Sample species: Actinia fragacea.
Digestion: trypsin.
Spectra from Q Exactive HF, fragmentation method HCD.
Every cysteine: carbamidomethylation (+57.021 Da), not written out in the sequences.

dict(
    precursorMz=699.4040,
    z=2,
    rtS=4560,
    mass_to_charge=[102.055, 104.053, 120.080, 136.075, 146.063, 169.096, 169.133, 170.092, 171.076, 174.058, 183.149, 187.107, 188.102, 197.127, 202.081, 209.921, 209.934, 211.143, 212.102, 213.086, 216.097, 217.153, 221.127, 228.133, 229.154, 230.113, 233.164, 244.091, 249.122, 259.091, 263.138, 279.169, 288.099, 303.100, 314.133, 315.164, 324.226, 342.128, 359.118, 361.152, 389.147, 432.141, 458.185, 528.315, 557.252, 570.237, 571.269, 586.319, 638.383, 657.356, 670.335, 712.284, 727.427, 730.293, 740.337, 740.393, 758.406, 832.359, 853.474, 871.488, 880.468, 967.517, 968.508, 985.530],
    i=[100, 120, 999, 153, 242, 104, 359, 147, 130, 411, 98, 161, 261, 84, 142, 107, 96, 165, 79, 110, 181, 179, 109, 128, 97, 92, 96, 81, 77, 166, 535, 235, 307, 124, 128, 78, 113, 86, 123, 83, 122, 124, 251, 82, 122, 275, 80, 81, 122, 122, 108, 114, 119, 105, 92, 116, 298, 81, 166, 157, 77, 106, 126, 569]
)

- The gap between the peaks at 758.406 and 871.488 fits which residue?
  Between the peaks lies a gap of 113.082, matching leucine or isoleucine (L/I), for which the residue mass is 113.084.

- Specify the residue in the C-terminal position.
  Valine, i.e. V.

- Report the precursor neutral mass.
  1396.793 Da [(m/z − 1.00728) × 2].

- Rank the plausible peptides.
  APVFLETINPVVV
Confidence in the match: 0.99
Alternative assignments: none found

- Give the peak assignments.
  102.055 (imm. E) | 120.080 (imm. F) | 169.096 (b2) | 217.153 (y2) | 528.315 (b5) | 586.319 (internal PVFLE) | 657.356 (b6) | 740.393 (b7-H2O) | 758.406 (b7) | 853.474 (b8-H2O) | 871.488 (b8) | 967.517 (b9-H2O) | 968.508 (b9-NH3) | 985.530 (b9)

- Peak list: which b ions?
  b2, b5, b6, b7, b8 and b9.